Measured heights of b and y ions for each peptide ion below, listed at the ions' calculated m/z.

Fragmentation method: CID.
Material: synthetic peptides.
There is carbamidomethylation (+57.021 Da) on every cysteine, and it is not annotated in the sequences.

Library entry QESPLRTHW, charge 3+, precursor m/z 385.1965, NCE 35
-----
- 205.097; 31 "y1"
- 222.106; 1 "y3^2"
- 258.108; 2 "b2"
- 300.156; 9 "y4^2"
- 342.156; 1 "y2"
- 345.140; 1 "b3"
- 356.698; 8 "y5^2"
- 405.224; 100 "y6^2"
- 442.193; 2 "b4"
- 443.204; 5 "y3"
- 448.741; 87 "y7^2"
- 475.246; 57 "b8^2"
- 513.262; 6 "y8^2"
- 555.277; 1 "b5"
- 599.305; 1 "y4"
- 711.378; 1 "b6"
- 712.389; 1 "y5"
- 809.442; 1 "y6"
- 812.426; 1 "b7"
- 896.474; 1 "y7"
-----

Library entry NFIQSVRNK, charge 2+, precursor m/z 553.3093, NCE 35
-----
- 261.156; 5 "y2"
- 262.119; 29 "b2"
- 302.182; 1 "y5^2"
- 366.212; 2 "y6^2"
- 375.203; 56 "b3"
- 417.257; 20 "y3"
- 422.754; 55 "y7^2"
- 423.235; 55 "b7^2"
- 480.257; 3 "b8^2"
- 496.288; 36 "y8^2"
- 503.261; 3 "b4"
- 516.325; 19 "y4"
- 590.293; 2 "b5"
- 603.357; 53 "y5"
- 689.362; 1 "b6"
- 731.416; 100 "y6"
- 844.500; 48 "y7"
- 845.463; 33 "b7"
- 959.506; 9 "b8"
- 991.568; 1 "y8"
-----

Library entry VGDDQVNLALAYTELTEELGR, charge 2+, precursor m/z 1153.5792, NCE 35
-----
- 345.224; 2 "y3"
- 387.151; 1 "b4"
- 474.267; 6 "y4"
- 515.210; 3 "b5"
- 603.310; 7 "y5"
- 605.801; 1 "y10^2"
- 614.278; 5 "b6"
- 641.320; 1 "y11^2"
- 697.862; 1 "y12^2"
- 704.357; 19 "y6"
- 728.321; 3 "b7"
- 733.380; 1 "y13^2"
- 817.441; 17 "y7"
- 841.405; 12 "b8"
- 846.944; 1 "y15^2"
- 896.478; 5 "y16^2"
- 912.442; 16 "b9"
- 946.484; 20 "y8"
- 960.507; 2 "y17^2"
- 1018.021; 1 "y18^2"
- 1025.526; 24 "b10"
- 1047.532; 51 "y9"
- 1075.534; 1 "y19^2"
- 1096.563; 26 "b11"
- 1104.045; 1 "y20^2"
- 1210.595; 85 "y10"
- 1259.627; 14 "b12"
- 1281.632; 100 "y11"
- 1360.674; 4 "b13"
- 1394.716; 73 "y12"
- 1465.753; 74 "y13"
- 1489.717; 4 "b14"
- 1578.837; 15 "y14"
- 1602.801; 6 "b15"
- 1692.880; 36 "y15"
- 1703.849; 2 "b16"
- 1791.949; 8 "y16"
- 1832.891; 2 "b17"
- 1920.007; 1 "y17"
- 1961.934; 3 "b18"
-----

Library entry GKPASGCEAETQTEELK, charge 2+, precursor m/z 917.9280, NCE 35
-----
- 260.197; 1 "y2"
- 283.176; 1 "b3"
- 354.214; 1 "b4"
- 389.239; 1 "y3"
- 394.174; 1 "b8^2"
- 441.246; 1 "b5"
- 498.267; 1 "b6"
- 518.282; 1 "y4"
- 589.283; 1 "y10^2"
- 608.767; 1 "b12^2"
- 619.330; 4 "y5"
- 658.298; 1 "b7"
- 659.291; 1 "b13^2"
- 669.298; 1 "y11^2"
- 697.809; 1 "y12^2"
- 723.812; 1 "b14^2"
- 741.325; 1 "y13^2"
- 747.388; 2 "y6"
- 776.843; 1 "y14^2"
- 787.340; 2 "b8"
- 788.333; 1 "b15^2"
- 825.370; 100 "y15^2"
- 844.875; 2 "b16^2"
- 848.436; 8 "y7"
- 858.377; 2 "b9"
- 889.417; 1 "y16^2"
- 977.479; 5 "y8"
- 987.420; 4 "b10"
- 1048.516; 7 "y9"
- 1088.468; 1 "b11"
- 1177.558; 3 "y10"
- 1216.526; 2 "b12"
- 1317.574; 1 "b13"
- 1337.589; 3 "y11"
- 1394.610; 6 "y12"
- 1446.617; 2 "b14"
- 1481.642; 6 "y13"
- 1552.680; 1 "y14"
- 1575.659; 3 "b15"
- 1649.732; 3 "y15"
- 1688.743; 1 "b16"
-----

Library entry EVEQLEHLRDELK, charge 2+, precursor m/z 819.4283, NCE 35
-----
- 260.197; 10 "y2"
- 358.161; 7 "b3"
- 387.229; 10 "y6^2"
- 389.239; 16 "y3"
- 433.206; 4 "b7^2"
- 486.219; 11 "b4"
- 504.266; 17 "y4"
- 520.280; 3 "y8^2"
- 567.799; 8 "b9^2"
- 599.304; 12 "b5"
- 625.312; 30 "b10^2"
- 640.852; 21 "y10^2"
- 660.367; 26 "y5"
- 689.833; 98 "b11^2"
- 705.373; 19 "y11^2"
- 728.346; 23 "b6"
- 746.376; 100 "b12^2"
- 773.452; 60 "y6"
- 865.405; 18 "b7"
- 910.510; 55 "y7"
- 978.489; 22 "b8"
- 1039.553; 47 "y8"
- 1134.590; 26 "b9"
- 1152.637; 25 "y9"
- 1249.617; 41 "b10"
- 1280.696; 10 "y10"
- 1378.660; 34 "b11"
- 1409.738; 3 "y11"
- 1491.744; 18 "b12"
- 1508.807; 2 "y12"
-----